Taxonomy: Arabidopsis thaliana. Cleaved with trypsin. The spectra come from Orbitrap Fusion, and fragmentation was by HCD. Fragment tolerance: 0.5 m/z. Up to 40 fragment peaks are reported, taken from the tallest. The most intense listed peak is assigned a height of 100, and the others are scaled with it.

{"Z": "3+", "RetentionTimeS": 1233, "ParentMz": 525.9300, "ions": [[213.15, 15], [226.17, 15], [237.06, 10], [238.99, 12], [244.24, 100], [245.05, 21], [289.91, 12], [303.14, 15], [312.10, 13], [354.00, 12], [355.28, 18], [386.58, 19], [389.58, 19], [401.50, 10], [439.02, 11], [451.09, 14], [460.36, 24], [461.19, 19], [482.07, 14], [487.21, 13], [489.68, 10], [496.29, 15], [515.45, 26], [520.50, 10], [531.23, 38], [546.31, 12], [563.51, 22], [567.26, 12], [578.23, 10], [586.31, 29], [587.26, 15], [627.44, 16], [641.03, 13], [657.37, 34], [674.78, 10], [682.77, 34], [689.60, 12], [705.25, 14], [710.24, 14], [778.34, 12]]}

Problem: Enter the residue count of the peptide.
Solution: 15 residues in total.

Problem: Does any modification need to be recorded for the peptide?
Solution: None to report.

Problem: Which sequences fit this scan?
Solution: IVHTHDSEAAAAEPK
Certainty: 99%

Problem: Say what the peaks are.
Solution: 244.24 (y_2); 586.31 (y_6); 657.37 (y_7); 563.51 (y_11^2); 682.77 (y_13^2); 213.15 (b_2); 460.36 (b_8^2); 531.23 (b_10^2); 567.26 (b_11^2); 226.17 (y_2-18 or b_4^2); 587.26 (y_6 isotope)

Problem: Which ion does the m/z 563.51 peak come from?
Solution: You are looking at y_11^2 at m/z 563.51, which corresponds to the last 11 residues (HDSEAAAAEPK), charge 2+.

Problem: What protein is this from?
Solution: CRS2-associated factor 1, chloroplastic (At2g20020, Q9SL79), residues 67 to 81; number of other genes with the same peptide: 1.

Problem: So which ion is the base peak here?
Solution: The ion y_2 gives the peak at m/z 244.24; it corresponds to the last 2 residues (PK), charge 1+.

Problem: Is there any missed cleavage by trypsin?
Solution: None present.